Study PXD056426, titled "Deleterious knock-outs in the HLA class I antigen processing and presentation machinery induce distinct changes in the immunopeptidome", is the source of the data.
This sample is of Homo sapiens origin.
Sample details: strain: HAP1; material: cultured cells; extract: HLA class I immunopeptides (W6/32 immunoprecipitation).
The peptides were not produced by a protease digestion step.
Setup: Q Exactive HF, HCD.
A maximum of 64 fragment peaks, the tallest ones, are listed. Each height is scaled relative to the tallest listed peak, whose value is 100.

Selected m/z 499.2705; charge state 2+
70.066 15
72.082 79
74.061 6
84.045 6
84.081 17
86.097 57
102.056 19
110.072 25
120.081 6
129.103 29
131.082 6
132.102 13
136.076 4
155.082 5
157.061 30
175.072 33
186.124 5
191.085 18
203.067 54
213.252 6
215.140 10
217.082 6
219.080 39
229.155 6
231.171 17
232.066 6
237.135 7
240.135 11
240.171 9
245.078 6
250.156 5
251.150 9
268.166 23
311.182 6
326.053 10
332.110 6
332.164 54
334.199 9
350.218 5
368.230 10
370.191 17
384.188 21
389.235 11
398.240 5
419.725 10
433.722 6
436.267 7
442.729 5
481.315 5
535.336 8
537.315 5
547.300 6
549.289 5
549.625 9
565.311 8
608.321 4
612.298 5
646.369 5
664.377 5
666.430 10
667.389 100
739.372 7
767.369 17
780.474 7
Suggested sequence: SDEGKLHVL
Chance of being right: 0.99
Formula: C43H72N12O15; Theoretical neutral mass: 996.5240 Da; Precursor mass error: +2.4 ppm; Intensity explained: 45%; Backbone bonds with an ion: 6 of 8; Protein match: Nuclear cap-binding protein subunit 1 (NCBP1, Q09161); Position in protein: 579-587; Organism: Homo sapiens
Matched peaks: [(72.082, "immonium V"), (86.097, "immonium L/I"), (203.067, "b2"), (175.072, "a2"), (110.072, "immonium H"), (384.188, "b7^2"), (102.056, "immonium E"), (767.369, "b7"), (231.171, "y2"), (84.081, "immonium K-NH3"), (132.102, "y1"), (389.235, "y7-H2O^2"), (666.430, "y6"), (368.230, "y3"), (739.372, "a7"), (436.267, "int GKLH"), (433.722, "b8^2"), (84.045, "immonium E-H2O"), (332.110, "b3"), (398.240, "y7^2"), (612.298, "b6-H2O"), (481.315, "y4"), (350.218, "y3-H2O")]